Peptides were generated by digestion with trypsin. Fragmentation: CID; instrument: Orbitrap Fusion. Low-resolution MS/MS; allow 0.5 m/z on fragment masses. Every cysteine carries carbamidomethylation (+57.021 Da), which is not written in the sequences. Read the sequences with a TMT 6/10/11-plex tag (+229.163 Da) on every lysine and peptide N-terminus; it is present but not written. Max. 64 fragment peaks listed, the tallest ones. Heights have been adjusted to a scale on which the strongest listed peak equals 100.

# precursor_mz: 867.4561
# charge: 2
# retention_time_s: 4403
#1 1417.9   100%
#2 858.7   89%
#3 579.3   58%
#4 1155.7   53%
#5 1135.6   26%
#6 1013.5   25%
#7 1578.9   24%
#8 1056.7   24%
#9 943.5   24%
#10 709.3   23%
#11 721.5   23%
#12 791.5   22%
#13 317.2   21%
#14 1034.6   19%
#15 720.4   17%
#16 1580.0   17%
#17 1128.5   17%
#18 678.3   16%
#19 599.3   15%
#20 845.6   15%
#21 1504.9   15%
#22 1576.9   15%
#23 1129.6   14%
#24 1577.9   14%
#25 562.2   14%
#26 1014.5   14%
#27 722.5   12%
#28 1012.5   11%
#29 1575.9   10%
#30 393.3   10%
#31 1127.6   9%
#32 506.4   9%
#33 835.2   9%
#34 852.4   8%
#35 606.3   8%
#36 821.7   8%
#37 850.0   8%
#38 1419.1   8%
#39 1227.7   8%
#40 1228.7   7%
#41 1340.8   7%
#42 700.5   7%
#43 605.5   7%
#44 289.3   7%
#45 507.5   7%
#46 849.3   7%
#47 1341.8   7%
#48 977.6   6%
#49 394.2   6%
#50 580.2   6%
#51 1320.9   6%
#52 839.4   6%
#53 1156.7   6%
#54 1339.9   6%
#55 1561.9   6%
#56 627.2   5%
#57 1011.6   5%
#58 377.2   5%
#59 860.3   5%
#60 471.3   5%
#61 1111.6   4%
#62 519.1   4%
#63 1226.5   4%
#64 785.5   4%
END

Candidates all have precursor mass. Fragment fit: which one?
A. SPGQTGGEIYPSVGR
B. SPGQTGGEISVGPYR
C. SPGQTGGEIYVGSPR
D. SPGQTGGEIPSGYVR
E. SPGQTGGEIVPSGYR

Answer: E
Matching the b and y ions to the spectrum gives 14 for A, 14 for B, 14 for C, 14 for D and 17 for E.

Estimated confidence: confident
Interpreted peaks: 579.3 -> y5, 678.3 -> y6, 791.5 -> y7, 977.6 -> y9, 1034.6 -> y10, 1135.6 -> y11, 1320.9 -> y13, 1417.9 -> y14, 709.3 -> y14++, 317.2 -> b1, 471.3 -> b3, 599.3 -> b4, 700.5 -> b5, 943.5 -> b8, 1056.7 -> b9, 1155.7 -> b10, 1339.9 -> b12, 377.2 -> y3-H2O, 562.2 -> y5-NH3, 289.3 -> a1, 858.7 -> parent-H2O++, 580.2 -> y5 isotope, 1156.7 -> b10 isotope, 1419.1 -> y14 isotope